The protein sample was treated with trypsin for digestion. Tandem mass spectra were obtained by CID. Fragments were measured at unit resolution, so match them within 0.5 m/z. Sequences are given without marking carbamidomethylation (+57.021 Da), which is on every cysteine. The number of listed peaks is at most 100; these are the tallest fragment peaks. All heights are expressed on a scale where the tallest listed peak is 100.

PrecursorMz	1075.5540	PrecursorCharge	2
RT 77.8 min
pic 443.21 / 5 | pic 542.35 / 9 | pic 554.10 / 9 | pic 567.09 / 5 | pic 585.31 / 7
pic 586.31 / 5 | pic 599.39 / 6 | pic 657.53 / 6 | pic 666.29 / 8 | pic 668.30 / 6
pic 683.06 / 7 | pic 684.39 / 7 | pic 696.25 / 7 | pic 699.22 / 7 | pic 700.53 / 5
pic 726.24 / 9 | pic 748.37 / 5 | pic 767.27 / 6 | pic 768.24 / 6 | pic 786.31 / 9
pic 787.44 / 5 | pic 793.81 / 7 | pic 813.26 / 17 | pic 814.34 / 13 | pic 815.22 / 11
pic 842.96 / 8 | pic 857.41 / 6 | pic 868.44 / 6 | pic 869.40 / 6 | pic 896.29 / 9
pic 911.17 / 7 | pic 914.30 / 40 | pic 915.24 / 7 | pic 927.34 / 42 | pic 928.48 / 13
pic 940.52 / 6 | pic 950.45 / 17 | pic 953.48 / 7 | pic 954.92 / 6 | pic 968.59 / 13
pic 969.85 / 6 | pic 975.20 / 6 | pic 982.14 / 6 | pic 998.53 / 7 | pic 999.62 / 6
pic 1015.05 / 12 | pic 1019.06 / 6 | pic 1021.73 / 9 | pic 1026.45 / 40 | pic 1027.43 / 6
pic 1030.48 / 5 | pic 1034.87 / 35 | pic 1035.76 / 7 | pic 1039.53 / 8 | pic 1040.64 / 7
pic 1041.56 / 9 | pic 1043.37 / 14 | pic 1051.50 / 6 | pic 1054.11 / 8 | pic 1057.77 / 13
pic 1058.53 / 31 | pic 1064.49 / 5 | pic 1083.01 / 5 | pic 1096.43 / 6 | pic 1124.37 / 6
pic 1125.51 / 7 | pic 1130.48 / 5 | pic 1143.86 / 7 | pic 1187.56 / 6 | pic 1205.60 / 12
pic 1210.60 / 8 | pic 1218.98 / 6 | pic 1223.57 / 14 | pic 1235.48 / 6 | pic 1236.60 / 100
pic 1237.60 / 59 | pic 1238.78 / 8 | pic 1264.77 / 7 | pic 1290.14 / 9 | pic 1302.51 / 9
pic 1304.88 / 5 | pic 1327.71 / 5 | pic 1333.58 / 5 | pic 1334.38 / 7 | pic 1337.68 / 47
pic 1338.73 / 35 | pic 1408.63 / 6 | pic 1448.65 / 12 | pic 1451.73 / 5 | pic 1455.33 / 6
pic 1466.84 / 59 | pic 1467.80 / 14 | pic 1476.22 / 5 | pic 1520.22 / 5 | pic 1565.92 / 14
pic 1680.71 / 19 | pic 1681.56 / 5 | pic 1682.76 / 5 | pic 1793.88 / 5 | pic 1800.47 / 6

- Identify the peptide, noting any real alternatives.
  LQDLDVETPIVLDNQYFK 0.99

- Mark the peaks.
  b(6)-H2O 666.29; b(6) 684.39; y(5) 699.22; b(7) 813.26; b(8)-H2O 896.29; b(8) 914.30; b(8) iso1 915.24; y(7) 927.34; y(7) iso1 928.48; y(16)++ 954.92; y(17)++ 1019.06; y(8) 1026.45; y(8) iso1 1027.43; b(11)-H2O 1205.60; b(11) 1223.57; y(10) 1236.60; y(10) iso1 1237.60; y(11) 1337.68; y(11) iso1 1338.73; y(12)-H2O 1448.65; b(13) 1451.73; y(12) 1466.84; y(12) iso1 1467.80; y(13) or b(14) 1565.92; y(14) 1680.71; y(14) iso1 1681.56; y(15) 1793.88

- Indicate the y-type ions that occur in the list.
  y5, y7, y8, y10, y11, y12, y14, y15, y16 and y17.

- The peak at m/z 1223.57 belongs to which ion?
  It is b(11) at m/z 1223.57: the first 11 residues (LQDLDVETPIV), charge 1+.

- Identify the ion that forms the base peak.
  Peak at m/z 1236.60, assigned y(10): the last 10 residues (PIVLDNQYFK), charge 1+.